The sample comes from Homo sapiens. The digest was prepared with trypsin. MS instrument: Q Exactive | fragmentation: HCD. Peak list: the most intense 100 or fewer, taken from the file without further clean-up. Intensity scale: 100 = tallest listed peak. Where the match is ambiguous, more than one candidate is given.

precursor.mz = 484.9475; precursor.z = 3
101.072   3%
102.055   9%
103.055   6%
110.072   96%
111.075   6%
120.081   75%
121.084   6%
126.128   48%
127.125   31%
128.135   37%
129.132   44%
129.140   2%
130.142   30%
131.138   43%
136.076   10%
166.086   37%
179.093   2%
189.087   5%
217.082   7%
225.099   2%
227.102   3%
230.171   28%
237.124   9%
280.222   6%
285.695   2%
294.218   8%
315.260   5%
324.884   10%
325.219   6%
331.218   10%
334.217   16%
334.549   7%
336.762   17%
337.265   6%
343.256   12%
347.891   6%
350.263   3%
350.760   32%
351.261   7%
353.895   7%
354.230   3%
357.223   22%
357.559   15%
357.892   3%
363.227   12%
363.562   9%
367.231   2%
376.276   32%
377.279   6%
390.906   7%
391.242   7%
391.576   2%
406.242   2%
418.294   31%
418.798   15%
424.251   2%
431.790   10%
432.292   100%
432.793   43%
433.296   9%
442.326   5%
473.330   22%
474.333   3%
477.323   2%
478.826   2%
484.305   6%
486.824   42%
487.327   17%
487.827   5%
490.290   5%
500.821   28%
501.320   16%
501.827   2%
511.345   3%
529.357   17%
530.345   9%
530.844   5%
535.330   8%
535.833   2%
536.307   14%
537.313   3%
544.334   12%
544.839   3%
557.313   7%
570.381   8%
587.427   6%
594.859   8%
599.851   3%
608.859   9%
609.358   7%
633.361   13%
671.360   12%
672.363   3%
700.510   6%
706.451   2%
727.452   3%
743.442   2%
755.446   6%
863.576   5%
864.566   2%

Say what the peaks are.
* 166.086 = y1 +F
* 237.124 = y2 +A
* 587.427 = b1 +(+229.16)-K(+229.16)
* 294.218 = b1(2+)
* 700.510 = b2 +L
* 350.760 = b2(2+)
* 863.576 = b3 +Y
* 432.292 = b3(2+)
* 500.821 = b4(2+) +H
* 544.334 = b5(2+) +S
* 608.859 = b6(2+) +E
* 535.330 = b5-H2O(2+)
* 599.851 = b6-H2O(2+)
* 189.087 = SE-CO internal
* 217.082 = SE internal
* 225.099 = HS internal
* 102.055 = E immonium
* 110.072 = H immonium
* 120.081 = F immonium
* 136.076 = Y immonium
* 230.171 = intact tag
* 126.128 = tag reporter
* 127.125 = tag reporter
* 128.135 = tag reporter
* 129.132 = tag reporter
* 129.140 = tag reporter
* 130.142 = tag reporter
* 131.138 = tag reporter
* 111.075 = H immonium M+1
* 121.084 = F immonium M+1
* 351.261 = b2(2+) M+1
* 432.793 = b3(2+) M+1
* 433.296 = b3(2+) M+2
* 501.320 = b4(2+) M+1
* 535.833 = b5-H2O(2+) M+1
* 544.839 = b5(2+) M+1
* 609.358 = b6(2+) M+1

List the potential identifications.
(+229.16)-K(+229.16)LYHSEAF (near certain)

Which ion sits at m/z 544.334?
The signal at m/z 544.334 is annotated b5(2+): the first 5 residues (KLYHS), charge 2+.